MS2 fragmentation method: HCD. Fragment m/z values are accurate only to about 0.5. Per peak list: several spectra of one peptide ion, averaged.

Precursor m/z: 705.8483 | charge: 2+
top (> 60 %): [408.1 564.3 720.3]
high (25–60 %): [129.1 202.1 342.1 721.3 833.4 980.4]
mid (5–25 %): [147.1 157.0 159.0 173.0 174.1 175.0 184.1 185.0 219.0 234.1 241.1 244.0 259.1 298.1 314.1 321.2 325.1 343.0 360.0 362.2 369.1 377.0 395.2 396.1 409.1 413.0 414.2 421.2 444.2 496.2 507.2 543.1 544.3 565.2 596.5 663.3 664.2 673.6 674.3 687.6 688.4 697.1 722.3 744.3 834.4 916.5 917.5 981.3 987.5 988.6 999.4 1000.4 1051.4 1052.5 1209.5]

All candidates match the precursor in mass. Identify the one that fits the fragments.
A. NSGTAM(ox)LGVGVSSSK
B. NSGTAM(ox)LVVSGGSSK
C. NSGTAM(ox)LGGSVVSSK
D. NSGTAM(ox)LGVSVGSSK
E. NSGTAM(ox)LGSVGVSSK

Selected: A, NSGTAM(ox)LGVGVSSSK. Matched b and y fragment ions: 15 for A, 11 for B, 12 for C, 13 for D and 12 for E.

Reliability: 99%
Fragment matches: {"720.3": "y8", "564.3": "y6", "408.1": "y4", "833.4": "y9", "202.1": "b2", "721.3": "y8 isotope", "129.1": "y1-H2O", "980.4": "y10", "342.1": "b4-H2O", "1051.4": "y11", "174.1": "a2", "234.1": "y2", "834.4": "y9 isotope", "321.2": "y3", "663.3": "y7", "147.1": "y1", "565.2": "y6 isotope", "360.0": "b4", "1052.5": "y11 isotope", "185.0": "b2-NH3", "259.1": "b3", "507.2": "y5", "409.1": "y4 isotope", "413.0": "b5-H2O", "184.1": "b2-H2O", "1209.5": "y13", "664.2": "y7 isotope", "241.1": "b3-H2O"}